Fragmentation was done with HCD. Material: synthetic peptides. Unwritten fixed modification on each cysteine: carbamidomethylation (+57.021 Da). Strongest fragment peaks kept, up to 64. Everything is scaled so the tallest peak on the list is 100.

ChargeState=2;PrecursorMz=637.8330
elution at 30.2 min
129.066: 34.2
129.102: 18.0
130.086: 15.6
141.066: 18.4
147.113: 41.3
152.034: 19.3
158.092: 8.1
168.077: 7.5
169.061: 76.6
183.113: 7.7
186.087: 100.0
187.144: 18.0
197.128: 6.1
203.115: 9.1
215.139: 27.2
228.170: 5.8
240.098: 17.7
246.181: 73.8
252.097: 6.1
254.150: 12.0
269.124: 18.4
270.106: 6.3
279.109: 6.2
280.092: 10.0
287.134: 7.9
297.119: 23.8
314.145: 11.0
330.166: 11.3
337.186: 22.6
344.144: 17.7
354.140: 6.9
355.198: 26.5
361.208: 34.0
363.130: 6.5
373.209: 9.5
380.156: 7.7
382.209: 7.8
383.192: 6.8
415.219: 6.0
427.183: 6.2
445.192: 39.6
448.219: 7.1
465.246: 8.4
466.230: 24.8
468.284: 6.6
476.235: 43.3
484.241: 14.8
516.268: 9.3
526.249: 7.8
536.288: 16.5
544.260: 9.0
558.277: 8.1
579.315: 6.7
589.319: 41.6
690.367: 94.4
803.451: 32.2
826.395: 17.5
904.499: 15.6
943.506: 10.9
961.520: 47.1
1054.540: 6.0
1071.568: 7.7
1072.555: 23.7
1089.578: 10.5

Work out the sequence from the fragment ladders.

The precursor is at m/z 637.8330, its charge is 2+, and its neutral mass is 1273.651 Da.

y series, reading in from the C-terminus, initial value water plus a proton (19.018):
y1 147.113: +128.095 = K
y2 246.181: +99.068 = V
y3 361.208: +115.027 = D
y4 476.235: +115.027 = D
y5 589.319: +113.084 = L/I
y6 690.367: +101.048 = T
y7 803.451: +113.084 = L/I
y8 904.499: +101.048 = T
y9 961.520: +57.021 = G
y10 1089.578: +128.058 = Q
From the last y ion up to MH+: 185.08 = a gap that may be A + N, or G + Q (this step gives no order)

With a proton (1.007) as the starting point, the b ladder from the N-terminus reads:
b2 186.087: +185.080 = a gap that may be A + N, or G + Q (this step gives no order)
b3 314.145: +128.058 = Q

From these steps alone: <gap 185.080>QGTLTLDDVK. Read L as L or I.

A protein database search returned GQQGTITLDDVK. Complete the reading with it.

The gap of 185.080 is GQ, calculated 185.080.
The peptide's calculated mass is 1273.651 Da.

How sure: 0.99
Ion assignments: b2 (186.087) | y6 (690.367) | b2-NH3 (169.061) | y2 (246.181) | y9 (961.520) | y4 (476.235) | y5 (589.319) | y1 (147.113) | internal TLDD (445.192) | y3 (361.208) | y7 (803.451) | internal TI (215.139) | b3-NH3 (297.119) | y10-NH3 (1072.555) | internal QGT-H2O (269.124) | y1-H2O (129.102) | internal TI-CO (187.144) | internal LDD (344.144) | y10-H2O(2+) (536.288) | y1-NH3 (130.086) | y8 (904.499) | internal TLD (330.166) | b3 (314.145) | y9-H2O (943.506) | y10 (1089.578) | internal GTIT (373.209) | a2 (158.092) | internal QGT (287.134) | y10-H2O (1071.568) | b2-H2O (168.077) | b4-NH3 (354.140) | internal TI-H2O (197.128) | y2-H2O (228.170)